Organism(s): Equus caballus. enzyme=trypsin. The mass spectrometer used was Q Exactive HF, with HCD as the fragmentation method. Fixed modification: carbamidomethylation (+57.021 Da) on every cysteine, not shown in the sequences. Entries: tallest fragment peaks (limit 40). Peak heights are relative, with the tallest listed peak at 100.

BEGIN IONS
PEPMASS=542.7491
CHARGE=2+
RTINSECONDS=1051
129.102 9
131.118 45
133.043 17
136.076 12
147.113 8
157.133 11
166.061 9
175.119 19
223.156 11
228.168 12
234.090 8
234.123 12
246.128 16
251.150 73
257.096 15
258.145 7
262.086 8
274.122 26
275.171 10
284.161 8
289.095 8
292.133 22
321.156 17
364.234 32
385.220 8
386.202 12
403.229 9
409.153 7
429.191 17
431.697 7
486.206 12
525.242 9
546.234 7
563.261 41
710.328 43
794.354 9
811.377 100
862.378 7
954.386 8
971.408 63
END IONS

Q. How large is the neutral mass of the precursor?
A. 1083.484 Da, obtained as 2 × (m/z − 1.00728).

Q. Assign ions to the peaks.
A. 811.377 y6; 971.408 y7; 710.328 y5; 563.261 y4; 274.122 b2; 133.043 imm C(cam); 246.128 a2; 386.202 y3-NH3; 486.206 y7++; 275.171 y2; 794.354 y6-NH3; 403.229 y3; 129.102 y1-H2O; 385.220 y3-H2O; 289.095 int CQ; 954.386 y7-NH3; 234.090 int CT-CO; 147.113 y1; 262.086 int CT; 409.153 int CTF; 258.145 y2-NH3; 546.234 y4-NH3

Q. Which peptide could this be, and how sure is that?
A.
1. ICTFCQQK, probability 0.99

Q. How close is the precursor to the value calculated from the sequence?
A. From the calculated m/z, 542.7493, an error of -0.5 ppm follows.

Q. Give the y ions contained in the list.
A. y1, y2, y3, y4, y5, y6 and y7.

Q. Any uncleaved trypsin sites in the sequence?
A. Zero.